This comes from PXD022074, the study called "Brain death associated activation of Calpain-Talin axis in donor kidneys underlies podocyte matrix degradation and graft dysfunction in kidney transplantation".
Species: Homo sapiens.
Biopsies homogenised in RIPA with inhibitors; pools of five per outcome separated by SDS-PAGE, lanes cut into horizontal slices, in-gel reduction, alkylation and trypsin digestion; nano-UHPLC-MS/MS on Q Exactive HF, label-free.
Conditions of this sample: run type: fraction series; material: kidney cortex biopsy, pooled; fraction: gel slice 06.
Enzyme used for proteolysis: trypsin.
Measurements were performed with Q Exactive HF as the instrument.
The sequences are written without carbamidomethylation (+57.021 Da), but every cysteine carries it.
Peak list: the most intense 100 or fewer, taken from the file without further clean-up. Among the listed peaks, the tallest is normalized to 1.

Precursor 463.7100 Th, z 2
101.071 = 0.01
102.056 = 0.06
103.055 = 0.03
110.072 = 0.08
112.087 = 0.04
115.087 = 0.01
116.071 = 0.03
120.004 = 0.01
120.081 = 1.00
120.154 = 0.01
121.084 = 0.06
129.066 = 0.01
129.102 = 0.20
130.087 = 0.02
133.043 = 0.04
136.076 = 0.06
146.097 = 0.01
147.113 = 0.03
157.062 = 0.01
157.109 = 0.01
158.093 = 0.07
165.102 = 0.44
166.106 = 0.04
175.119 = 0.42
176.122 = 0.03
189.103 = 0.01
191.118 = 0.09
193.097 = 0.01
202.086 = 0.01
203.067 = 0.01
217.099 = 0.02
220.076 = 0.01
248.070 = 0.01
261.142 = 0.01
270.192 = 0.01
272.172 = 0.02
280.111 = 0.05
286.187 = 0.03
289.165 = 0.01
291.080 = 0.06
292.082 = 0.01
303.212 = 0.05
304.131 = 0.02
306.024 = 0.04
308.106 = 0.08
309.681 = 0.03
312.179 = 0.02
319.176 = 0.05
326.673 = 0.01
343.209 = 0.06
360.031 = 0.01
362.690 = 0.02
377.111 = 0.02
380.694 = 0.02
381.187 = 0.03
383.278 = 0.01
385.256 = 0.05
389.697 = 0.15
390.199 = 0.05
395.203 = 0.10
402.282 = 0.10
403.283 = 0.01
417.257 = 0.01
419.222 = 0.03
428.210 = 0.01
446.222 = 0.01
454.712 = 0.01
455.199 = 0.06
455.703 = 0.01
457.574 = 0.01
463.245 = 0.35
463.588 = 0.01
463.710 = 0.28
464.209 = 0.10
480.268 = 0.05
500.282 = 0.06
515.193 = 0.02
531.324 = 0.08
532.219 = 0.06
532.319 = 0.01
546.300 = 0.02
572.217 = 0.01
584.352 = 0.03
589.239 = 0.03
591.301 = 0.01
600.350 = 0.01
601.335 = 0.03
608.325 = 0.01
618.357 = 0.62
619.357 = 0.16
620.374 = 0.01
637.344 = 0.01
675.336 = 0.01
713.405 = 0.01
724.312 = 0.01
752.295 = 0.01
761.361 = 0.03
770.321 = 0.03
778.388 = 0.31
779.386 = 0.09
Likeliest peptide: REMDGYR (prob. 95%)
Chemical formula: C37H59N13O13S
Theoretical neutral mass: 925.4076 Da
Mass error: -2.3 ppm
Share of listed intensity explained: 21%
Bond coverage: 4 of 6
Precursor neutral mass: 925.405 Da
What each peak is: [(175.119, "y1 +R"), (395.203, "y3 +GY"), (770.321, "y6 +EMD"), (532.219, "b4"), (589.239, "b5 +G"), (752.295, "b6 +Y"), (157.109, "y1-H2O"), (158.093, "y1-NH3"), (515.193, "b4-NH3"), (572.217, "b5-NH3"), (724.312, "a6"), (455.199, "precursor-NH3++"), (463.710, "precursor++"), (102.056, "immonium E"), (112.087, "immonium R-NH3"), (136.076, "immonium Y"), (176.122, "y1 13C"), (455.703, "precursor-NH3++ 13C"), (464.209, "precursor++ 13C")]